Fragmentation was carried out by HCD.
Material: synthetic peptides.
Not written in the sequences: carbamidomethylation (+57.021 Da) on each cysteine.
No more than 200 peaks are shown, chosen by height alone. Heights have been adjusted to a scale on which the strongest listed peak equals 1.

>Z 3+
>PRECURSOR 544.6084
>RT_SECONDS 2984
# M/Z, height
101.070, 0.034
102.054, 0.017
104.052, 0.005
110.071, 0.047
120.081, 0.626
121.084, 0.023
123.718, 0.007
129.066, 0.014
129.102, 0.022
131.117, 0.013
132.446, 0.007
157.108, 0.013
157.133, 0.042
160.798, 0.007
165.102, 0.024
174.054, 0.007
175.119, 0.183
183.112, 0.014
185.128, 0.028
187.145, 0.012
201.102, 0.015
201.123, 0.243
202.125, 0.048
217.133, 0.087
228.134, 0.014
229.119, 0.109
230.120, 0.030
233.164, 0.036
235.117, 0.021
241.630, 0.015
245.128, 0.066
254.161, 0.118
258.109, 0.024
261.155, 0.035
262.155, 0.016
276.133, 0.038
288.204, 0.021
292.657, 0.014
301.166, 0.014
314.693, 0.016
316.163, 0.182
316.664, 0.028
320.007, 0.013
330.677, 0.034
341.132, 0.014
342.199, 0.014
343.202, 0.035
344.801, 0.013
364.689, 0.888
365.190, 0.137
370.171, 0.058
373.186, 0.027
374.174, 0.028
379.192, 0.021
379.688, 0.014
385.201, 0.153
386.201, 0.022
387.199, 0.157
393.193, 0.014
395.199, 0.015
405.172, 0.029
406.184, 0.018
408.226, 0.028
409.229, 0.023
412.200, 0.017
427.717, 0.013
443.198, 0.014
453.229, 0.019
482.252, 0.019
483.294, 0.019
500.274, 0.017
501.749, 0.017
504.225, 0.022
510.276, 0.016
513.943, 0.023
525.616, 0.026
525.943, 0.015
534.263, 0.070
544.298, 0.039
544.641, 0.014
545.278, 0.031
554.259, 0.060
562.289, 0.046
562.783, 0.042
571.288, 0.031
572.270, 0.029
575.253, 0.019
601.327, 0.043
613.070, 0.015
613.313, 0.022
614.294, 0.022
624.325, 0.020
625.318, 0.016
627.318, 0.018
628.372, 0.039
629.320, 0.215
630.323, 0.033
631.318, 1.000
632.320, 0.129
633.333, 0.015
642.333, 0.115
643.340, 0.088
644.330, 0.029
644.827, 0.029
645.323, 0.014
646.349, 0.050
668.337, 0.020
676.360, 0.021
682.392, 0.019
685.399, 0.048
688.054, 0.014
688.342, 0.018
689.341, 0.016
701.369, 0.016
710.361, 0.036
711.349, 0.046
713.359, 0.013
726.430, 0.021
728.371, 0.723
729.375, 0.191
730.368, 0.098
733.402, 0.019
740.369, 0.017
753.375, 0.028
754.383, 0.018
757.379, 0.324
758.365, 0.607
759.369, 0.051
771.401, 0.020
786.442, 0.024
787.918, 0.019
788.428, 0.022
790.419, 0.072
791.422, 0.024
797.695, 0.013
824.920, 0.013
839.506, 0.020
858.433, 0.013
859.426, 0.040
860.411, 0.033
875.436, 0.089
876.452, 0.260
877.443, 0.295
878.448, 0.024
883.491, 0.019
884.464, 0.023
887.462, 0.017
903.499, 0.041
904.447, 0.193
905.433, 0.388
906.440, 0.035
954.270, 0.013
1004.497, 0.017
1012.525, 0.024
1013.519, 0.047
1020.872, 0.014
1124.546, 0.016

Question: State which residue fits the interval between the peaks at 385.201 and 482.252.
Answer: That is a gap of 97.051, so it matches proline (P) (residue mass 97.053).

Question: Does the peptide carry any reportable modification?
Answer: Nope.

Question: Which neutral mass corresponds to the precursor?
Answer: A neutral mass of 1630.803 Da follows from (m/z − 1.00728) × 3.

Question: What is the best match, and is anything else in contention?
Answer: RPMPFQFPPFPDR (prob. 99%)

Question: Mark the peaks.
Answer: {"101.07": "imm(Q)", "104.05": "imm(M)", "120.08": "imm(F)", "121.08": "imm(F) isotope", "157.11": "y1-H2O", "175.12": "y1", "217.13": "int(PF-CO)", "241.63": "b4++", "245.13": "int(PF)", "254.16": "b2", "276.13": "int(FQ)", "316.16": "y5++", "316.66": "y5++ isotope", "364.69": "y6++", "365.19": "y6++ isotope", "370.17": "y3-NH3", "373.19": "int(PFQ)", "379.19": "b6++", "385.20": "b3", "386.20": "b3 isotope", "387.20": "y3", "482.25": "b4", "504.23": "int(MPFQ)", "534.26": "y4", "554.26": "int(PPFPD)", "601.33": "a5", "613.31": "y5-H2O", "614.29": "y5-NH3", "629.32": "b5", "630.32": "b5 isotope", "631.32": "y5", "632.32": "y5 isotope", "710.36": "y6-H2O", "711.35": "y6-NH3", "728.37": "y6", "729.38": "y6 isotope", "757.38": "b6", "875.44": "y7", "876.45": "a7", "904.45": "b7"}

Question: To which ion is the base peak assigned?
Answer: You are looking at y5 at m/z 631.318, which corresponds to the last 5 residues (PFPDR), charge 1+.

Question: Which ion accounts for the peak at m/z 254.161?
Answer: m/z 254.161: b2, the first 2 residues (RP), charge 1+.

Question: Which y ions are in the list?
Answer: y1, y3, y4, y5, y6 and y7.

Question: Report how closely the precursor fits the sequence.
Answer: m/z calculated: 544.6099. Resulting error: -2.7 ppm.